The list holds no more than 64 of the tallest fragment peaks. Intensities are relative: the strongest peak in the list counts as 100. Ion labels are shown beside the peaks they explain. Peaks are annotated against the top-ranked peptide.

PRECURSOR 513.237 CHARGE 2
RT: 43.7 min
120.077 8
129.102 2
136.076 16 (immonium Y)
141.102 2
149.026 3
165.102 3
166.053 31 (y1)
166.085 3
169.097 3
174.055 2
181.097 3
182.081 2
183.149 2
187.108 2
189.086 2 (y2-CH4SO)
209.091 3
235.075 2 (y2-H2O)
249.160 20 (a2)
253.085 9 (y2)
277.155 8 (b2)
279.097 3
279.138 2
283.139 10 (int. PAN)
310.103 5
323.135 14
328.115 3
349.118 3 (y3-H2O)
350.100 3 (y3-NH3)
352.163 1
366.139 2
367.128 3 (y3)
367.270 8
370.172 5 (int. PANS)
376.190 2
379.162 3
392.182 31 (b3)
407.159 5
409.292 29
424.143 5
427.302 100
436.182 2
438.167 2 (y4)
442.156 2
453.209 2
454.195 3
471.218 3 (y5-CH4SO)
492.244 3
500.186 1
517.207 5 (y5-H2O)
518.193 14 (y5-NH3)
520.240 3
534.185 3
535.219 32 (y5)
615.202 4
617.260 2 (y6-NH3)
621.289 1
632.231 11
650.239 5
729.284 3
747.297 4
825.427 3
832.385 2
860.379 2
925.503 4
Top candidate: LYDVPANSM(ox) - near certain, 99%
Modifications: oxidation on M9
Elemental formula: C44H68N10O16S
Matched intensity: 42%
Cleavages seen: 7 of 8
From protein: Mitotic checkpoint protein BUB3 (BUB3, O43684)
Residues the ladder does not order: L1-Y2

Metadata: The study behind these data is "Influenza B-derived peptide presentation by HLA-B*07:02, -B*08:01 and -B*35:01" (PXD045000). In terms of species, the sample is from Homo sapiens. Sample details: strain: C1R.B*35:01; material: B-lymphoblastoid cells; genotype: transfected with HLA-B*35:01; treatment: uninfected; extract: HLA class I peptides immunopurified with W6/32 antibody; fraction: pool 5. The peptides went into the measurement without being digested by a protease. Analysis was carried out on Q Exactive.